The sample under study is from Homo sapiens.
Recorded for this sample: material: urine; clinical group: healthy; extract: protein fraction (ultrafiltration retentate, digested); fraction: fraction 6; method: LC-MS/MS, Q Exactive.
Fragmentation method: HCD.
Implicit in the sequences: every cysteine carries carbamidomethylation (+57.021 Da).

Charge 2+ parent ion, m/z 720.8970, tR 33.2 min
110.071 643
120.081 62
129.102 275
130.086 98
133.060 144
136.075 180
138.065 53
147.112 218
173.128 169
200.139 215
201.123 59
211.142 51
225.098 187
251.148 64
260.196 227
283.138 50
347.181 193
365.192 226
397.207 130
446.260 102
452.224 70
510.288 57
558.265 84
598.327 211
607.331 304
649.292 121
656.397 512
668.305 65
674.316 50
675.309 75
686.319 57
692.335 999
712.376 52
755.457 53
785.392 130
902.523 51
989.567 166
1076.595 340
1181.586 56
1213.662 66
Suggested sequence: NLHSSFVPLGELK
Estimated confidence: very high, 99%
Modifications: none
Formula: C66H105N17O19
Calculated monoisotopic mass: 1439.7773 Da
Precursor error: +1.5 ppm
Intensity explained: 69%
Cleavages seen: 8 of 12
From protein: Pro-epidermal growth factor (EGF, P01133)
Protein positions: 284-296
Species: Homo sapiens
Precursor neutral mass: 1439.779 Da
Fragment assignments: 147.112 is y1 | 260.196 is y2 | 446.260 is y4 | 656.397 is y6 | 755.457 is y7 | 989.567 is y9 | 1076.595 is y10 | 1213.662 is y11 | 607.331 is y11^2 | 365.192 is b3 | 452.224 is b4 | 686.319 is b6 | 785.392 is b7 | 1181.586 is b11 | 129.102 is y1-18 | 130.086 is y1-17 | 598.327 is y11-18^2 | 347.181 is b3-18 | 200.139 is a2 | 712.376 is precursor-17^2 | 211.142 is PL internal | 225.098 is HS internal | 251.148 is LH internal | 397.207 is PLGE internal | 510.288 is PLGEL internal | 110.071 is imm H | 120.081 is imm F